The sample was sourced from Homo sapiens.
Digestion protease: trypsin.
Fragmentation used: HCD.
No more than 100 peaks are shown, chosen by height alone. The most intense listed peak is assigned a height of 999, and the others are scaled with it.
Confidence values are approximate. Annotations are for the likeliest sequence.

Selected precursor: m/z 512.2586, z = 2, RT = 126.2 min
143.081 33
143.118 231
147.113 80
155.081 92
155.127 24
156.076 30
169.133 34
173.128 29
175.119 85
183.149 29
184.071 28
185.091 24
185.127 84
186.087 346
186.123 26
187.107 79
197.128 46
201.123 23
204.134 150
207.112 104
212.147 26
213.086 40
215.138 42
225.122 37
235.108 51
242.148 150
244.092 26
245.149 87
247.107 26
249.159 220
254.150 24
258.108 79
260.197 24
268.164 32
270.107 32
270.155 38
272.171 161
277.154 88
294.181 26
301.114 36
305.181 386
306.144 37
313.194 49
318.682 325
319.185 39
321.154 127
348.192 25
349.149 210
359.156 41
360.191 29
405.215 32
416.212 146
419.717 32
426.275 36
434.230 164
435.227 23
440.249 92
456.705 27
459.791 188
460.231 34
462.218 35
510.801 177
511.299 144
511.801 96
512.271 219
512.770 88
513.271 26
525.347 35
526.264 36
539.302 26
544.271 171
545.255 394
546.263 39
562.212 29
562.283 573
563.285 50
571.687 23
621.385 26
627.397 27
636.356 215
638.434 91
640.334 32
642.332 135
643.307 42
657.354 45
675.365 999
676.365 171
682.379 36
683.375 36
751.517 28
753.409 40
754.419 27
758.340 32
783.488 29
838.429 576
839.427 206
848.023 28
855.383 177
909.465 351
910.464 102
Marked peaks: y1 = 147.113 | b2 = 186.087 | y2-H2O = 186.123 | y2-NH3 = 187.107 | y2 = 204.134 | AY-CO internal = 207.112 | AY internal = 235.108 | LQ internal = 242.148 | YL-CO internal = 249.159 | QE internal = 258.108 | YL internal = 277.154 | y3 = 305.181 | a3 = 321.154 | AYL internal = 348.192 | b3 = 349.149 | QET internal = 359.156 | YLQ internal = 405.215 | y4-H2O = 416.212 | y7²⁺ = 419.717 | y5-H2O = 544.271 | y5-NH3 = 545.255 | y5-NH3 isotope = 546.263 | y5 = 562.283 | y5 isotope = 563.285 | y6-H2O = 657.354 | y6 = 675.365 | y6 isotope = 676.365 | y7 = 838.429 | y7 isotope = 839.427 | y8 = 909.465 | y8 isotope = 910.464
Best match: (+43.01)-AAYLQETGK (confident)
Molecular formula: C44H70N12O16; Monoisotopic mass: 1022.5033 Da; Matched intensity: 58%; Bond coverage: 7 of 8; Order not fixed by the main ion series: Q5-E6